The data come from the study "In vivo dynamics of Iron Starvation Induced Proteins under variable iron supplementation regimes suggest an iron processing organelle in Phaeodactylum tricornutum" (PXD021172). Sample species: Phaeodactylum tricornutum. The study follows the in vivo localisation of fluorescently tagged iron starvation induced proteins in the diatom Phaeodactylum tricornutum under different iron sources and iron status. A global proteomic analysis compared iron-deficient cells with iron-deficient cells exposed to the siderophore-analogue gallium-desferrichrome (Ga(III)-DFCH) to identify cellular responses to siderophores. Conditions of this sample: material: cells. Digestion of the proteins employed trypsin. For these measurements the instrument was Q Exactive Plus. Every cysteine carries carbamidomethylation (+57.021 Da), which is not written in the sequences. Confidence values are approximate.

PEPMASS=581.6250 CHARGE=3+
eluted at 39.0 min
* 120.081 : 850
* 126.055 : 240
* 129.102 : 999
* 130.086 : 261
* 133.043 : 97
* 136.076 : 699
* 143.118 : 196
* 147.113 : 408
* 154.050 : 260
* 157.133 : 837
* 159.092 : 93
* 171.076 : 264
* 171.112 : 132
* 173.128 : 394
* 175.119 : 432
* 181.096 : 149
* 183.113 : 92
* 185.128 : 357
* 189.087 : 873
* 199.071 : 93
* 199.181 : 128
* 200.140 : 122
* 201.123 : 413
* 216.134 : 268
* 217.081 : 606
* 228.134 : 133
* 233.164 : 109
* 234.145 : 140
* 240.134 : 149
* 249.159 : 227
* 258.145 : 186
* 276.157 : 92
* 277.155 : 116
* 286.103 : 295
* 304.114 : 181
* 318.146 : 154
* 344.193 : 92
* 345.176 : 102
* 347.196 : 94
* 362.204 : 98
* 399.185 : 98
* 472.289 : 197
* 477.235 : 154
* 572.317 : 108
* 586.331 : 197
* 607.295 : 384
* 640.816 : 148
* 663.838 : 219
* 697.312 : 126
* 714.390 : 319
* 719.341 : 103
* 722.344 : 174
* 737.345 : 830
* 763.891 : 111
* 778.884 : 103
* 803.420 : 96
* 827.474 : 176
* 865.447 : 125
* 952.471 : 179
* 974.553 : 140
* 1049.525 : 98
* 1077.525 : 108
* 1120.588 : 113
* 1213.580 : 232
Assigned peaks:
147.113	y1 +K
234.145	y2 +S
362.204	y3 +Q
477.235	y4 +D
737.345	y6 +PY
865.447	y7 +K
952.471	y8 +S
1213.580	y11 +GGF
607.295	y11^2
663.838	y12^2 +I
763.891	y14^2 +SL
217.081	b2 +SE
304.114	b3 +S
129.102	y1-H2O
130.086	y1-NH3
216.134	y2-H2O
344.193	y3-H2O
345.176	y3-NH3
719.341	y6-H2O
199.071	b2-H2O
286.103	b3-H2O
399.185	b4-H2O
189.087	a2
143.118	int(IG-CO)
171.112	int(IG)
173.128	int(SL-CO)
183.113	int(SL-H2O)
201.123	int(SL)
228.134	int(IGG)
120.081	imm(F)
136.076	imm(Y)
Best hit: SESLIGGFSKPYDQSK
Confidence: 99%
Monoisotopic mass: 1741.8523 Da | Explained intensity: 61% | From protein: NADP-dependent oxidoreductase domain-containing protein (PHATRDRAFT_49777, B7GBV3) | Precursor neutral mass: 1741.853 Da